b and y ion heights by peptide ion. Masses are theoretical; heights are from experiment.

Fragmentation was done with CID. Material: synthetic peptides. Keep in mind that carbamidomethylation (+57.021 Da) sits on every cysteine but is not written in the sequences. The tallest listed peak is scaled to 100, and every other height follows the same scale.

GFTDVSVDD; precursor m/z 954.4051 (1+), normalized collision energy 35
(897.38,23.8) <y(8)>
(821.37,81.0) <b(8)>
(750.32,19.0) <y(7)>
(706.34,100.0) <b(7)>
(649.27,7.1) <y(6)>
(607.27,33.3) <b(6)>
(534.24,10.7) <y(5)>
(520.24,67.9) <b(5)>
(435.17,6.0) <y(4)>
(421.17,4.8) <b(4)>

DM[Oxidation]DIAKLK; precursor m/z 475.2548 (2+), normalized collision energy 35
(803.40,20.8) <b(7)>
(690.31,4.2) <b(6)>
(687.44,62.5) <y(6)>
(572.41,25.0) <y(5)>
(562.22,10.4) <b(5)>
(491.18,8.3) <b(4)>
(459.33,35.4) <y(4)>
(417.74,100.0) <y(7)++>
(388.29,8.3) <y(3)>
(378.10,22.9) <b(3)>
(263.07,14.6) <b(2)>
(260.20,12.5) <y(2)>
(147.11,6.2) <y(1)>

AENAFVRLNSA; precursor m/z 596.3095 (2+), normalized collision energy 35
(1015.53,42.0) <b(9)>
(991.53,32.0) <y(9)>
(901.49,40.0) <b(8)>
(877.49,22.0) <y(8)>
(806.45,100.0) <y(7)>
(788.40,51.0) <b(7)>
(659.38,88.0) <y(6)>
(632.30,43.0) <b(6)>
(560.32,99.0) <y(5)>
(551.79,70.0) <b(10)++>
(533.24,42.0) <b(5)>
(508.27,24.0) <b(9)++>
(496.27,33.0) <y(9)++>
(439.25,1.0) <y(8)++>
(404.21,13.0) <y(4)>
(386.17,48.0) <b(4)>
(315.13,17.0) <b(3)>
(291.13,8.0) <y(3)>
(280.66,1.0) <y(5)++>
(201.09,10.0) <b(2)>
(177.09,4.0) <y(2)>

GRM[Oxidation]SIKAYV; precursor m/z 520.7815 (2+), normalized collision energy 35
(827.43,2.0) <y(7)>
(760.41,28.0) <b(7)>
(689.38,39.0) <b(6)>
(680.40,2.0) <y(6)>
(561.28,23.0) <b(5)>
(480.28,11.0) <y(4)>
(462.24,100.0) <b(8)++>
(448.20,31.0) <b(4)>
(380.71,26.0) <b(7)++>
(352.19,4.0) <y(3)>
(345.19,9.0) <b(6)++>
(281.15,23.0) <y(2)>
(214.13,2.0) <b(2)>